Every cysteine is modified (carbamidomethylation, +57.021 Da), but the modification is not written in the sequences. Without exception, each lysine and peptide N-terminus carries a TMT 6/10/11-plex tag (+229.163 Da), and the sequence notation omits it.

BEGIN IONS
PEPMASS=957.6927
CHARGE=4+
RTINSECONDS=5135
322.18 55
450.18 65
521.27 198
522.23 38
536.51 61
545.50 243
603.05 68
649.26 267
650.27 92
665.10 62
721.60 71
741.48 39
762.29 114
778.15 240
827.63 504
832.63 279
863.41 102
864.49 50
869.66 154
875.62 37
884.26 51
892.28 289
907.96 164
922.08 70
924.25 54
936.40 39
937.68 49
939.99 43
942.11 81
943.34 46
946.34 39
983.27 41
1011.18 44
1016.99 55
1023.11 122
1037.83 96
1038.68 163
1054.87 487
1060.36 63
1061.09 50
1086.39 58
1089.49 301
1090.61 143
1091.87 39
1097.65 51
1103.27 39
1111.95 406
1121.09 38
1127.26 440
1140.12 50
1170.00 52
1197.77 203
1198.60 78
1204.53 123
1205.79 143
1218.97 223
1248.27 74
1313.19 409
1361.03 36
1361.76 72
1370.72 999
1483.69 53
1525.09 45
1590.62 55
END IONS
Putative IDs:
1) M(ox)MLPPECSHLLVEEYM(ox)GDTEDPETLQAQFR (prob. 50%)
2) MM(ox)LPPECSHLLVEEYM(ox)GDTEDPETLQAQFR (prob. 50%)
Protein: Pyrethroid hydrolase Ces2a (Ces2a, Q8QZR3); Position in protein: 378-407; Measured neutral mass: 3826.742 Da
Ions assigned for the leading candidate: 322.18 y2 +FR; 450.18 y3 +Q; 521.27 y4 +A; 649.26 y5 +Q; 762.29 y6 +L; 863.41 y7 +T; 1089.49 y9 +PE; 545.50 y9^2; 1204.53 y10 +D; 778.15 b11^2; 827.63 b12^2 +V; 892.28 b13^2 +E; 1111.95 b16^2 +EYM(ox); 1140.12 b17^2 +G; 1197.77 b18^2 +D; 1248.27 b19^2 +T; 1590.62 b25^2; 1086.39 b7-H2O; 1361.03 b21-H2O^2; 1037.83 b15^2 or y26^3; 522.23 y4 isotope; 650.27 y5 isotope; 864.49 y7 isotope; 1090.61 y9 isotope

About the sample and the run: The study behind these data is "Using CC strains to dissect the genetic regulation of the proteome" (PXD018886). Organism of origin: Mus musculus. Sample details: material: liver; strain: Collaborative Cross inbred strains (mixed); mixed: 10 Collaborative Cross mice of both sexes plus pooled reference channel. Digestion enzyme: trypsin. Mass spectrometer Orbitrap Fusion Lumos, fragmentation CID. Fragment masses are of low resolution, good to about 0.5 m/z.